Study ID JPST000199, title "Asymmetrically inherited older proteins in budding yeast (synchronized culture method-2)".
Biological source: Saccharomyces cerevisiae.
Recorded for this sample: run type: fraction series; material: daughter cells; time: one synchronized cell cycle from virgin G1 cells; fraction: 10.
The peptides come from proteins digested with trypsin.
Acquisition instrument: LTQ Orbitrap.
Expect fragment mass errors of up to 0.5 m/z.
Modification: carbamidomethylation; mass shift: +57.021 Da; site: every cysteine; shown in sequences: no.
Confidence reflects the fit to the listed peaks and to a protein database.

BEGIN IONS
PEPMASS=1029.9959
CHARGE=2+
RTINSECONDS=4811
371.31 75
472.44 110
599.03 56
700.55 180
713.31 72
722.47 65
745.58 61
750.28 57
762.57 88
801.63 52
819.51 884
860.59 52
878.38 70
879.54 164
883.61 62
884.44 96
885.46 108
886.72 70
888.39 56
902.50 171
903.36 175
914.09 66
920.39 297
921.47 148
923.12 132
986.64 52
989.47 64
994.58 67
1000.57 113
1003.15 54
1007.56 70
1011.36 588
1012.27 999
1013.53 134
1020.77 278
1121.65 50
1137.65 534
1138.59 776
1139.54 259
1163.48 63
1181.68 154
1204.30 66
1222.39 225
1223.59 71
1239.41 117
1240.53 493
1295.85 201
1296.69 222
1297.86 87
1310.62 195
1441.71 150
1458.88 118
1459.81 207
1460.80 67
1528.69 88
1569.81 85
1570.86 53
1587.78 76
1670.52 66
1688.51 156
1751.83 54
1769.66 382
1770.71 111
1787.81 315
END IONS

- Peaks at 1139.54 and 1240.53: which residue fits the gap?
  The distance between the peaks is 100.99, which fits the residue mass of threonine (T), 101.05.

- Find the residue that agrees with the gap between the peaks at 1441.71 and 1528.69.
  The distance between the peaks is 86.98, which fits the residue mass of serine (S), 87.03.

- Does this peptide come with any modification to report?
  No modification to report.

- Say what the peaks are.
  371.31 is y3; 472.44 is y4; 722.47 is y6; 819.51 is y7; 920.39 is y8; 1181.68 is y10; 1310.62 is y11; 1441.71 is y12; 1528.69 is y13; 923.12 is y16++; 878.38 is b8; 1139.54 is b10; 1240.53 is b11; 1587.78 is b14; 1787.81 is b16; 902.50 is y8-H2O; 903.36 is y8-NH3; 1163.48 is y10-H2O; 914.09 is y16-H2O++; 1007.56 is b9-H2O; 1569.81 is b14-H2O; 1020.77 is parent-H2O++; 921.47 is y8 M+1; 1570.86 is b14-H2O M+1

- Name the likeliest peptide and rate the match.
  TIQSTSMEFNTPSYTVPR (99%)

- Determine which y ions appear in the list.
  y3, y4, y6, y7, y8, y10, y11, y12, y13 and y16.

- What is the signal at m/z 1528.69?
  For m/z 1528.69, the assignment is y13: the last 13 residues (SMEFNTPSYTVPR), charge 1+.

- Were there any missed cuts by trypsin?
  No missed sites.